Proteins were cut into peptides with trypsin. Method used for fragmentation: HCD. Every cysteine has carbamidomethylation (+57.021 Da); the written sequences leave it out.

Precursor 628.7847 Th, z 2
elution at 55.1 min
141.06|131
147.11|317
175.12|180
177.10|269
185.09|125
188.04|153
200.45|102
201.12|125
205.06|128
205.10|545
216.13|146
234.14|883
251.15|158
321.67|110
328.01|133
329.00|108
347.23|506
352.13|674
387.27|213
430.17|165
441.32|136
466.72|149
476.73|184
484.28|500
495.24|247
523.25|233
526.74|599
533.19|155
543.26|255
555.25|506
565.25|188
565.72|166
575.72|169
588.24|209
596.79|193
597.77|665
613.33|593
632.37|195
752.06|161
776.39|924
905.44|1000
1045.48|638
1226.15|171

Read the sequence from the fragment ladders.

In neutral form, the 2+ precursor at m/z 628.7847 has a mass of 1255.555 Da.

y series (read from the C-terminus; start 19.018, water plus a proton):
y1 147.11: +128.09 = K
y2 234.14: +87.03 = S
y3 347.23: +113.09 = L/I
y4 484.28: +137.05 = H
y5 613.33: +129.05 = E
y6 776.39: +163.06 = Y
y7 905.44: +129.05 = E
What is left from the last y ion to MH+: 351.12 = residues left unassigned

b ions read from the N-terminal end; the starting point is a proton (1.007):
b2 205.10: +204.09 = a gap that may be F + G (this step gives no order)
b3 352.13: +147.03 = M(+15.99)

Combined: {204.09}M[Oxidation]EYEHLSK. These steps give only the mass of each gap. L stands for leucine or isoleucine, which have the same mass.

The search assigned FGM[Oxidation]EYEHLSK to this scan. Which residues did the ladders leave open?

FG weighs 204.090, for the gap of 204.09.
Total: 1255.554 Da calculated, 1255.555 Da from the precursor.

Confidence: 0.99
Assignments:
| m/z | ion |
|---|---|
| 905.44 | y7 |
| 776.39 | y6 |
| 234.14 | y2 |
| 352.13 | b3 |
| 526.74 | y8 2+ |
| 613.33 | y5 |
| 205.10 | b2 |
| 347.23 | y3 |
| 555.25 | y9 2+ |
| 484.28 | y4 |
| 147.11 | y1 |
| 177.10 | a2 |
| 543.26 | internal-YEHL |
| 523.25 | y9-CH4SO 2+ |
| 596.79 | prec-CH4SO 2+ |
| 430.17 | internal-YEH |
| 251.15 | internal-HL |
| 216.13 | y2-H2O |
| 205.06 | internal-GM[Oxidation] |
| 201.12 | internal-LS |